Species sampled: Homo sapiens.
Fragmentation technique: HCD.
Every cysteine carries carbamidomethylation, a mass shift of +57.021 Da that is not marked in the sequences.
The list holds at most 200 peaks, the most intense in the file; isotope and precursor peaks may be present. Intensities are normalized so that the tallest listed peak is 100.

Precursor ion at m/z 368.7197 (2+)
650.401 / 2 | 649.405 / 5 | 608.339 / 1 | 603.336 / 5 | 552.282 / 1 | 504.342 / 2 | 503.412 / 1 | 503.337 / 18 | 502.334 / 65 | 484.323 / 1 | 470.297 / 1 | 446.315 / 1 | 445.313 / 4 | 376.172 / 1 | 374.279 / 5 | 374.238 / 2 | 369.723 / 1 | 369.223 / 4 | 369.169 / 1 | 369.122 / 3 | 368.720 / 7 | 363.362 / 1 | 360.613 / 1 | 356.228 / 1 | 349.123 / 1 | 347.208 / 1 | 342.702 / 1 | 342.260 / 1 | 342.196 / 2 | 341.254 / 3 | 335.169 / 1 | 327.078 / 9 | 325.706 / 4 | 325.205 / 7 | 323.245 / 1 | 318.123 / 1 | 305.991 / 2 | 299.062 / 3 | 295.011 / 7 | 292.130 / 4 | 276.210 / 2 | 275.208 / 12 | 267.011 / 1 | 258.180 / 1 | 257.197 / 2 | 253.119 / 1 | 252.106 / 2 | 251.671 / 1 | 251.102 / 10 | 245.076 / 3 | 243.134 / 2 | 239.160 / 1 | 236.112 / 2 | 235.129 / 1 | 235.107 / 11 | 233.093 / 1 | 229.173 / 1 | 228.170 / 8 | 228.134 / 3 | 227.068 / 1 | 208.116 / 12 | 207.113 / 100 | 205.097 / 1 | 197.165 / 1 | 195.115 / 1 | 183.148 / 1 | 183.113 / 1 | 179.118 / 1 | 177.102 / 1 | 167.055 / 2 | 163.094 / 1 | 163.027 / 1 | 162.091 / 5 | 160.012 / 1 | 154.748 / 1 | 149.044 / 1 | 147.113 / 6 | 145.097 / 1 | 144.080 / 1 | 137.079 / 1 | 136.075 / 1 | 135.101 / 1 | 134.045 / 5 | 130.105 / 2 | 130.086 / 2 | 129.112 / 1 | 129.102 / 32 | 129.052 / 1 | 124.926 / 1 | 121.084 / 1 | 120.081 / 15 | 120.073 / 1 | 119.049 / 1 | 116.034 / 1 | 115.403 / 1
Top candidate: SFGAVKK
Assignment confidence: confident
PTMs: none
Monoisotopic mass: 735.4279 Da
Precursor mass error: -4.2 ppm
Intensity explained: 78%
Bond coverage: 6 of 6
Organism: Homo sapiens
Observed mass: 735.425 Da
Annotated peaks: 120.08 = imm F, 121.08 = imm F M+1, 129.10 = y(1)-H2O, 130.09 = y(1)-NH3, 130.11 = y(1)-H2O M+1, 147.11 = y(1), 177.10 = internal FG-CO, 205.10 = internal FG, 207.11 = a(2), 208.12 = a(2) M+1, 228.13 = internal GAV, 228.17 = internal VK, 229.17 = internal VK M+1, 235.11 = b(2), 236.11 = b(2) M+1, 251.67 = y(5)++, 257.20 = y(2)-H2O, 258.18 = y(2)-NH3, 275.21 = y(2), 276.21 = y(2) M+1, 292.13 = b(3), 325.21 = y(6)++, 325.71 = y(6)++ M+1, 356.23 = internal GAVK, 368.72 = prec++, 369.22 = prec++ M+1, 369.72 = prec++ M+2, 374.28 = y(3), 445.31 = y(4), 446.32 = y(4) M+1, 502.33 = y(5), 503.34 = y(5) M+1, 504.34 = y(5) M+2, 649.41 = y(6)